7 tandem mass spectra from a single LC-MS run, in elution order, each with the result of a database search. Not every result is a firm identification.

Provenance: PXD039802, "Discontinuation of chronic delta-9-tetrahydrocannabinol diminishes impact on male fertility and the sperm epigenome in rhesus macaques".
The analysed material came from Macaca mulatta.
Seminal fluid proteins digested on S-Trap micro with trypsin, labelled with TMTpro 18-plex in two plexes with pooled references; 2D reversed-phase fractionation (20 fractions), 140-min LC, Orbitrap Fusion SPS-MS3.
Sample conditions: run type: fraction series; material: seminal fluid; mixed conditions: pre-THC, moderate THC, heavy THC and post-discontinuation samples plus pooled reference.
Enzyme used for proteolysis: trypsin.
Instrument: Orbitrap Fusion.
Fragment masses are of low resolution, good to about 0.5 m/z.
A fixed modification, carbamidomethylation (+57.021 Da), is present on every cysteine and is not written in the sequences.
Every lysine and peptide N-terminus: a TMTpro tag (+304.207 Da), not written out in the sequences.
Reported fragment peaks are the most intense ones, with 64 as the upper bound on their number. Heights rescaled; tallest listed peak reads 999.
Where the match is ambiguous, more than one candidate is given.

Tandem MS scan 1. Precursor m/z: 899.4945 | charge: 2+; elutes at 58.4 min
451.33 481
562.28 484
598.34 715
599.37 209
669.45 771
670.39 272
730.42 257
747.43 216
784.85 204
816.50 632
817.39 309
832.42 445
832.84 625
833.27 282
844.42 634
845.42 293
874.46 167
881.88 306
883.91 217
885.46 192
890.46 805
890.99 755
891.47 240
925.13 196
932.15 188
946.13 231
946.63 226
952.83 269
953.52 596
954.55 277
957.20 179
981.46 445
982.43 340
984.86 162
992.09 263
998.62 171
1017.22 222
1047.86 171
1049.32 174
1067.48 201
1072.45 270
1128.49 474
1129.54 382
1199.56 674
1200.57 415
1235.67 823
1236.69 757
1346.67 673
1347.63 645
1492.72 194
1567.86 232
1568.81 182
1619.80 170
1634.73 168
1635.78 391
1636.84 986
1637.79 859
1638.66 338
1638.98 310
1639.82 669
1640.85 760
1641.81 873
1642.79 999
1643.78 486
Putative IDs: unidentified
Neutral mass: 1796.974 Da

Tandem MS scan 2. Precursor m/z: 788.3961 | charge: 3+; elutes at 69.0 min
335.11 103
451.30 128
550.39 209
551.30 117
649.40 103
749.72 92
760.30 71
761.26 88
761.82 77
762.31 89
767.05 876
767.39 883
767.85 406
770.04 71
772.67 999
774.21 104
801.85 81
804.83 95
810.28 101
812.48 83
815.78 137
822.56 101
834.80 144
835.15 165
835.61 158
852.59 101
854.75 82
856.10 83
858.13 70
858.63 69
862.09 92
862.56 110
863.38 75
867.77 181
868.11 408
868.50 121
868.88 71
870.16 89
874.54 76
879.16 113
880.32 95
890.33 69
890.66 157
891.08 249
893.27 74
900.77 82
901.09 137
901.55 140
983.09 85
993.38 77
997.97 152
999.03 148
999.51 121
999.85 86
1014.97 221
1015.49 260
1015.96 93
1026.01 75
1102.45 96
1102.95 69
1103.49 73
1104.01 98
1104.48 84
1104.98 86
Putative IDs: no confident match
Neutral mass: 2362.166 Da

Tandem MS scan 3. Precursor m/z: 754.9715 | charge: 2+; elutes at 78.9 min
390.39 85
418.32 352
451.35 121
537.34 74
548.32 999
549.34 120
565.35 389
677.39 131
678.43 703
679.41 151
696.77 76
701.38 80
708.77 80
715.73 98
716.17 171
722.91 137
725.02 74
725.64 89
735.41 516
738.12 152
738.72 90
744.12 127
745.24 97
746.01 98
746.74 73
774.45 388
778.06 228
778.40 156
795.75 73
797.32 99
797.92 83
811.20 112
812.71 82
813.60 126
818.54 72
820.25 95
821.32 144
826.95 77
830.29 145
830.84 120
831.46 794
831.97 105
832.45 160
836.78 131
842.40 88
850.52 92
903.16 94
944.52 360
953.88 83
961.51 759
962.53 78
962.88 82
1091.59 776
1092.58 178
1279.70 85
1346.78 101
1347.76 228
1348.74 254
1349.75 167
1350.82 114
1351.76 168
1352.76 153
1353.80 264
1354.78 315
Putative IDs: unidentified
Neutral mass: 1507.928 Da

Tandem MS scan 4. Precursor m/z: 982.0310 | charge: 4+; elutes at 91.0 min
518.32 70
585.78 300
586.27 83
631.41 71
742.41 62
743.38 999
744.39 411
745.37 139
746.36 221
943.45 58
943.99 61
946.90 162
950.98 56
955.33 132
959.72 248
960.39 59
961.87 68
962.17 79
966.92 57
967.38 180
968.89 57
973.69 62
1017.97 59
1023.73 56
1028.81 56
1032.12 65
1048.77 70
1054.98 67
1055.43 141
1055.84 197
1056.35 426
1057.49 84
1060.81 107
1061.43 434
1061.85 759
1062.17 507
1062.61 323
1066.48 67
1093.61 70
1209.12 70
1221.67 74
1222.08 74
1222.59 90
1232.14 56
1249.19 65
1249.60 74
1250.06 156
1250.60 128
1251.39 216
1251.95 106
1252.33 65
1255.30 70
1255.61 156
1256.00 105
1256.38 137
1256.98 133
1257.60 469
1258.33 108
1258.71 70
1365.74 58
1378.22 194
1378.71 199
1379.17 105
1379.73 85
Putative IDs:
1. NVLDCCISLLTESSLKPTDRRDPVLVCR, probability 0.90
Calculated monoisotopic mass: 3924.0880 Da
Precursor error: +1.7 ppm
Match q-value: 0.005
Neutral mass: 3924.095 Da
Interpreted peaks:
- 743.38: y6
- 585.78: y9²⁺
- 742.41: y12²⁺
- 1060.81: y24³⁺
- 518.32: b2
- 631.41: b3
- 746.36: b4
- 1066.48: b6
- 1221.67: b16²⁺
- 1378.71: b19²⁺
- 1061.85: b22³⁺
- 1251.39: b27³⁺
- 1249.60: b8-NH3
- 744.39: y6+i

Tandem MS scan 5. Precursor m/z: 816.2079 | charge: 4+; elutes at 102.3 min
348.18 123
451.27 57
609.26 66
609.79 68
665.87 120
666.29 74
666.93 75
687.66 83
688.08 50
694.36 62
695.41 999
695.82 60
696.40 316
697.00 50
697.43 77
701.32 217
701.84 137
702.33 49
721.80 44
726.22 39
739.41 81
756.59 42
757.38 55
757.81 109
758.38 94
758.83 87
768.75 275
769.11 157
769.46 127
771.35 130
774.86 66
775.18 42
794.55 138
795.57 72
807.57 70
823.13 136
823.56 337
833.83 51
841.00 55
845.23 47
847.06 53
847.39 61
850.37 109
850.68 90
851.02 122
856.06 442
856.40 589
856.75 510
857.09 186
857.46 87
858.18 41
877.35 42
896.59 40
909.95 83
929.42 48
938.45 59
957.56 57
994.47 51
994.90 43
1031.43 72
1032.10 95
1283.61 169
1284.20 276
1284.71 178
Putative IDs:
1. GTIYDYEAIALNKNEYVPFK at M+1, probability 0.90
Calculated monoisotopic mass: 3259.7951 Da
Neutral mass: 3260.802 Da (M+1 peak)
Interpreted peaks:
- 451.27: y1
- 695.41: y3
- 348.18: y3²⁺
- 794.55: y4
- 957.56: y5
- 739.41: b4
- 665.87: b9²⁺
- 701.32: b10²⁺
- 757.81: b11²⁺
- 1283.61: b17²⁺
- 795.57: y4+i

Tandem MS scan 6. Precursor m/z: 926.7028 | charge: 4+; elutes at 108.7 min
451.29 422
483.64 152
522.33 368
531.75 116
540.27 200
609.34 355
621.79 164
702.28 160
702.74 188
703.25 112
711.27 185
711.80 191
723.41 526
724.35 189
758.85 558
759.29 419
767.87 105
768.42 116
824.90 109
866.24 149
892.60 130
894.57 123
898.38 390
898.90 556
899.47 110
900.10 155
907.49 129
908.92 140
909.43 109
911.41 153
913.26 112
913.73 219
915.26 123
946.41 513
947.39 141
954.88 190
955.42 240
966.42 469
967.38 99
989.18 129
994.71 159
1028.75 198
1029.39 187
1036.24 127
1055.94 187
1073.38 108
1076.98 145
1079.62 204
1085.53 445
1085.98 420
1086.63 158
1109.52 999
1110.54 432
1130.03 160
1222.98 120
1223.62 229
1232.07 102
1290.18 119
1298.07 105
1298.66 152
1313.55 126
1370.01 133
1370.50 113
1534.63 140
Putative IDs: no reliable match
Neutral mass: 3702.782 Da

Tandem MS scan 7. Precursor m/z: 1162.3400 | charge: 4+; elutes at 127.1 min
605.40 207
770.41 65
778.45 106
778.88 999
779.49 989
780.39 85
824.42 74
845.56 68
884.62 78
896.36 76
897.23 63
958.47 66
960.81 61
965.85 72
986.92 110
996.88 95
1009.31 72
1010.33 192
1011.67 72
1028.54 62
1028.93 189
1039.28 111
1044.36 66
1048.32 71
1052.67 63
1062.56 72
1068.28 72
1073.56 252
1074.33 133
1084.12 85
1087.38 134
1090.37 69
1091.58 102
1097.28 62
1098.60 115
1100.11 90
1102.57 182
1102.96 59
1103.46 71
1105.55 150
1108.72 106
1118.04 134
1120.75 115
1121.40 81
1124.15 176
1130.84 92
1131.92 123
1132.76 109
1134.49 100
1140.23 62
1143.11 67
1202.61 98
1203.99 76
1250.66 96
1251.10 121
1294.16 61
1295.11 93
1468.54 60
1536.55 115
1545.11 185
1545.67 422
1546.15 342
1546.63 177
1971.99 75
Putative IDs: unassigned
Neutral mass: 4645.331 Da